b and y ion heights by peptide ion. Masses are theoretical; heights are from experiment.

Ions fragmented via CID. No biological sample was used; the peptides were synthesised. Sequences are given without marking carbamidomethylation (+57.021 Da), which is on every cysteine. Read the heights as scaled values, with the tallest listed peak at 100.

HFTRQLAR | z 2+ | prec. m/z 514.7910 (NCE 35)
175.119	46	y1
244.153	45	y4²⁺
246.156	7	y2
285.135	50	b2
322.204	7	y5²⁺
335.675	4	b5²⁺
372.727	10	y6²⁺
386.182	12	b3
392.217	18	b6²⁺
427.735	23	b7²⁺
446.262	24	y7²⁺
487.299	100	y4
542.283	12	b4
643.400	7	y5
670.342	7	b5
744.448	15	y6
783.426	9	b6
854.463	99	b7
891.516	3	y7

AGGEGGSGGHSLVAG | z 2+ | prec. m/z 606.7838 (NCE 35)
186.087	1	b3
246.145	3	y3
315.130	3	b4
349.185	1	y8²⁺
359.229	1	y4
372.151	1	b5
384.157	1	b10²⁺
421.212	1	y10²⁺
427.673	1	b11²⁺
429.173	1	b6
446.261	1	y5
449.723	1	y11²⁺
484.215	18	b12²⁺
514.244	1	y12²⁺
516.205	8	b7
533.749	100	b13²⁺
542.755	3	y13²⁺
569.268	88	b14²⁺
571.265	1	y14²⁺
573.226	1	b8
583.320	1	y6
630.248	1	b9
640.341	2	y7
697.363	5	y8
767.307	3	b10
784.395	3	y9
841.416	4	y10
854.339	1	b11
898.438	9	y11
967.423	21	b12
1027.480	1	y12
1066.491	20	b13
1084.502	1	y13
1137.528	1	b14

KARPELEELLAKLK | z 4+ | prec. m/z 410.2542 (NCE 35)
130.602	3	y2²⁺
151.769	1	b4³⁺
153.781	1	y4³⁺
191.476	1	y5³⁺
194.650	1	y3²⁺
194.783	1	b5³⁺
232.478	1	b6³⁺
286.710	1	y5²⁺
315.199	1	y8³⁺
348.214	1	b6²⁺
352.894	1	y9³⁺
395.908	2	y10³⁺
412.735	2	b7²⁺
417.575	1	b11³⁺
459.329	100	y4
480.292	1	y12³⁺
528.837	2	y9²⁺
572.413	39	y5
582.336	3	b5
590.340	5	b10²⁺
593.358	1	y10²⁺
625.859	3	b11²⁺
641.884	1	y11²⁺
685.497	3	y6
689.906	1	b12²⁺
695.420	1	b6
719.935	1	y12²⁺
746.448	1	b13²⁺
755.454	1	y13²⁺
814.540	1	y7
824.462	1	b7
943.582	1	y8
953.505	1	b8
1056.666	1	y9
1066.589	1	b9
1179.673	1	b10
1250.710	1	b11

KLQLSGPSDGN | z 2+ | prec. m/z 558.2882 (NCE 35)
190.082	7	y2
242.186	12	b2
305.109	8	y3
314.195	1	b6²⁺
370.245	41	b3
392.141	3	y4
406.237	1	b8²⁺
463.751	5	b9²⁺
483.329	100	b4
489.194	31	y5
492.261	8	b10²⁺
546.215	83	y6
570.361	66	b5
627.382	31	b6
633.247	92	y7
724.435	5	b7
746.332	63	y8
811.467	28	b8
874.390	15	y9
926.494	34	b9
983.516	41	b10
987.474	1	y10

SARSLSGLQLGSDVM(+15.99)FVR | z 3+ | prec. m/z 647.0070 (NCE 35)
211.132	4	y3²⁺
258.150	2	b5²⁺
274.187	7	y2
315.178	3	b3
330.177	3	b7²⁺
334.183	4	y5²⁺
386.719	13	b8²⁺
391.697	3	y6²⁺
402.210	4	b4
421.256	18	y3
435.213	8	y7²⁺
450.749	45	b9²⁺
463.724	9	y8²⁺
507.291	100	b10²⁺
515.294	12	b5
520.266	19	y9²⁺
535.801	53	b11²⁺
568.291	34	y4
579.317	33	b12²⁺
584.295	23	y10²⁺
602.326	17	b6
636.831	32	b13²⁺
640.837	32	y11²⁺
659.347	9	b7
667.360	21	y5
669.348	9	y12²⁺
686.365	30	b14²⁺
712.864	8	y13²⁺
759.883	35	b15²⁺
769.406	7	y14²⁺
772.431	20	b8
782.387	32	y6
812.922	55	y15²⁺
833.417	23	b16²⁺
869.419	43	y7
882.951	86	b17²⁺
900.490	36	b9
926.440	97	y8
926.491	97	y17²⁺
1013.574	12	b10
1039.524	19	y9
1070.595	4	b11
1157.627	2	b12
1167.583	1	y10
1272.654	1	b13
1280.667	1	y11
1337.688	1	y12
1371.723	1	b14

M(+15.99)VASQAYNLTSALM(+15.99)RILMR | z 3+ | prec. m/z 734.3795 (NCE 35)
210.125	1	y3²⁺
247.111	4	b2
306.159	1	y2
318.148	7	b3
405.180	2	b4
418.236	1	y6²⁺
419.243	1	y3
474.778	1	y7²⁺
510.296	1	y8²⁺
532.328	1	y4
533.239	2	b5
553.812	2	y9²⁺
604.276	5	b6
604.336	5	y10²⁺
688.429	4	y5
717.900	7	y12²⁺
767.339	3	b7
799.431	17	y13²⁺
834.950	22	y14²⁺
835.405	22	b15²⁺
835.464	22	y6
881.382	1	b8
898.979	17	y15²⁺
942.495	62	y16²⁺
948.490	1	b17²⁺
948.548	1	y7
978.014	100	y17²⁺
994.466	1	b9
1019.585	1	y8
1027.548	3	y18²⁺
1095.514	1	b10
1106.617	1	y9
1182.546	1	b11
1207.665	1	y10
1320.749	1	y11

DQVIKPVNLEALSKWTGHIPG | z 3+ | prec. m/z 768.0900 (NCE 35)
244.093	2	b2
286.176	1	y3
291.156	1	y6²⁺
292.674	1	b5²⁺
341.200	1	b6²⁺
343.161	3	b3
384.195	1	y7²⁺
390.734	1	b7²⁺
423.235	1	y4
448.243	1	y8²⁺
456.245	2	b4
480.257	1	y5
491.759	1	y9²⁺
504.298	1	b9²⁺
548.301	1	y10²⁺
568.819	1	b10²⁺
581.304	1	y6
583.819	1	y11²⁺
584.340	1	b5
604.338	2	b11²⁺
648.341	1	y12²⁺
660.880	2	b12²⁺
681.393	2	b6
704.396	5	b13²⁺
704.883	5	y13²⁺
761.904	1	y14²⁺
780.461	1	b7
811.438	1	y15²⁺
859.965	1	y16²⁺
861.483	1	b15²⁺
894.504	4	b8
895.478	2	y8
912.007	1	b16²⁺
924.012	3	y17²⁺
940.517	4	b17²⁺
980.554	4	y18²⁺
982.510	1	y9
1007.588	2	b9
1009.047	23	b18²⁺
1030.089	2	y19²⁺
1065.589	100	b19²⁺
1095.595	1	y10
1136.631	1	b10
1166.632	1	y11
1207.668	1	b11
1295.674	1	y12
1320.752	1	b12
1407.784	1	b13
1408.758	1	y13
1535.879	1	b14
1823.006	1	b16
1880.028	1	b17

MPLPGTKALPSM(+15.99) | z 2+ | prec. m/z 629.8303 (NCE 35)
229.101	2	b2
253.085	4	y2
342.185	70	b3
350.138	30	y3
363.204	1	b7²⁺
382.205	2	y7²⁺
439.237	1	b4
455.265	1	b9²⁺
459.242	19	y9²⁺
463.222	4	y4
496.259	3	b5
503.791	1	b10²⁺
515.784	34	y10²⁺
534.259	3	y5
547.307	15	b11²⁺
564.310	9	y11²⁺
662.354	1	y6
725.401	3	b7
763.402	2	y7
796.439	4	b8
820.423	6	y8
909.523	36	b9
917.476	100	y9
1006.575	2	b10
1030.560	8	y10
1093.607	31	b11
1127.613	3	y11